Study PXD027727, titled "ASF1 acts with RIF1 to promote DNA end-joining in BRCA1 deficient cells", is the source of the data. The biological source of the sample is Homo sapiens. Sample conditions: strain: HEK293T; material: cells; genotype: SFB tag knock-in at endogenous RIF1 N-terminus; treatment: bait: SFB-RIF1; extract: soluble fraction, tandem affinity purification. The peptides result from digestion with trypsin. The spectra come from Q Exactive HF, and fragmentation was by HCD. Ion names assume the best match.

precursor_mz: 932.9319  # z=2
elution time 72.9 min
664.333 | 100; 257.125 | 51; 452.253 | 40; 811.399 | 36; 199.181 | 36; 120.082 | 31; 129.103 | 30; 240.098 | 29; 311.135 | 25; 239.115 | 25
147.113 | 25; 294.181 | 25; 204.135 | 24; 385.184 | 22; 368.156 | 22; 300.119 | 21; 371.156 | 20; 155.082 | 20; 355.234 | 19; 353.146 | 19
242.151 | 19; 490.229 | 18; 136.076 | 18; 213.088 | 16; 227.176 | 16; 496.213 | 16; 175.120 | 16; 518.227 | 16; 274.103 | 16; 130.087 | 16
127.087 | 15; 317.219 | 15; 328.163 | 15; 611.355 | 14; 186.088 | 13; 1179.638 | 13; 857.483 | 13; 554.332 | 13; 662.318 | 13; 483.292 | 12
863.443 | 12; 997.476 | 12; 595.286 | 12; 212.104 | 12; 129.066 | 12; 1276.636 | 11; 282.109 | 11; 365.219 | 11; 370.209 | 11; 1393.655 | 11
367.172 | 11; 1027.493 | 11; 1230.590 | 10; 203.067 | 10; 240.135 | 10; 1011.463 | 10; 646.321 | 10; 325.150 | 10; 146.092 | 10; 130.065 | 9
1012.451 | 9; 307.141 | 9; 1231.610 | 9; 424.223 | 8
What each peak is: 120.082 [imm(F)]; 127.087 [a2]; 129.103 [y1-H2O]; 130.087 [y1-NH3]; 136.076 [imm(Y)]; 147.113 [y1]; 155.082 [b2]; 204.135 [y2]; 317.219 [y3]; 325.150 [b4-H2O]; 611.355 [y5]; 863.443 [y7]; 1230.590 [y10]; 1393.655 [y11]
Sequence: GPSTEYGFYHDFFLGK
Match confidence: 0.99
PTMs: none | Chemical formula: C90H117N19O25 | Error: +1.3 ppm | Cleavages seen: 8 of 15 | Taxon: Homo sapiens | Neutral mass: 1863.849 Da